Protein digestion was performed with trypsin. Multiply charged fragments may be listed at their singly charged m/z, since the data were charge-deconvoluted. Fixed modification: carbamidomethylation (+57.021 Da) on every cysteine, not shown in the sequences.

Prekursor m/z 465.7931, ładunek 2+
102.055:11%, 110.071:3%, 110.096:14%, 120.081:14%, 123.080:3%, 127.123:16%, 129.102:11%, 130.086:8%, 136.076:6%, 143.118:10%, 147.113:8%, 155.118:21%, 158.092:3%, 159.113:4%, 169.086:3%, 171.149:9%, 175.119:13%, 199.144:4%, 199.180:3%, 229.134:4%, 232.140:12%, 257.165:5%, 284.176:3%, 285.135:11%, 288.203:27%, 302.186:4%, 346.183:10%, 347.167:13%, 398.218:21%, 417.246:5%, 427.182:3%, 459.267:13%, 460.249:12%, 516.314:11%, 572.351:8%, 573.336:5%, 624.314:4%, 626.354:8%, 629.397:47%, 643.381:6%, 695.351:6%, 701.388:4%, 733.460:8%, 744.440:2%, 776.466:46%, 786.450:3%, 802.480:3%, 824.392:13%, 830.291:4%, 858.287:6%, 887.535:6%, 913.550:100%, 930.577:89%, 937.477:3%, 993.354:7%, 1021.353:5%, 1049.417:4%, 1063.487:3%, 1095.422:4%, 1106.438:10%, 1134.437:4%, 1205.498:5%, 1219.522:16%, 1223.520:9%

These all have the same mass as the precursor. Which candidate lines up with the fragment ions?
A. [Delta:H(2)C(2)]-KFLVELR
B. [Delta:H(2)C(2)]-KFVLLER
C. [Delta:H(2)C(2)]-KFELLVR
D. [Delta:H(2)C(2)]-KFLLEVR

Answer: A
The number of matched b and y ions is 9 for A, 6 for B, 5 for C and 6 for D.

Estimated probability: 90%
Annotation:
175.119: y1
288.203: y2
417.246: y3
516.314: y4
629.397: y5
776.466: y6
155.118: b1
302.186: b2
643.381: b5
158.092: y1-NH3
284.176: b2-H2O
626.354: b5-NH3
127.123: a1
930.577: precursor
102.055: immonium E
120.081: immonium F